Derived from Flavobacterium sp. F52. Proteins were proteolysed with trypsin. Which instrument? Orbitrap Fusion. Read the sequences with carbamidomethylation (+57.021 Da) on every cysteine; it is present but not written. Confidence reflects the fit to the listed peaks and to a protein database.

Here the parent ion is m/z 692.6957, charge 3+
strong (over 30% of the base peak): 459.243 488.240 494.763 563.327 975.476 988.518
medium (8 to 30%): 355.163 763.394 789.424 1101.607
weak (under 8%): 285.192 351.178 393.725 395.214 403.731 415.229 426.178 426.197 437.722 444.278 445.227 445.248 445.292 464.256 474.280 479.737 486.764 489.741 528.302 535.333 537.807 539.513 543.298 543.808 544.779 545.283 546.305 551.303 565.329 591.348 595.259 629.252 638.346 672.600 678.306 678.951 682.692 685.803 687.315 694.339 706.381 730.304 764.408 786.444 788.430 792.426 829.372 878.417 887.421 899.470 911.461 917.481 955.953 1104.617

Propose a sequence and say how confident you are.
NVHIVPEQAIPDGDFPTVK (0.99)

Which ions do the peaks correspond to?
y9+ (975.48), y9++ (488.24), b9++ (494.76), b9+ (988.52), b8++ (459.24), b5+ (563.33), b7+ (789.42), y7+ (763.39), int. PEQ (355.16), b10+ (1101.61), b8+ (917.48), y5+ (591.35), b7++ (395.21), int. PEQA (426.20), y8+ (878.42), y4+ (444.28), b10++ (551.30), b3+ (351.18), y10++ isotope (545.28), y10++ (544.78), a5+ (535.33), b8-H2O+ (899.47), b5-NH3+ (546.31), int. PDGDFP (629.25), b4+ (464.26), y6+ (706.38)

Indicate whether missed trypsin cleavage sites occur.
No missed sites.

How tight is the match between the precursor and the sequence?
Error -1.7 ppm vs. calculated m/z 692.6969.

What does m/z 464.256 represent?
m/z 464.256 corresponds to b4+, i.e. the first 4 residues (NVHI), charge 1+.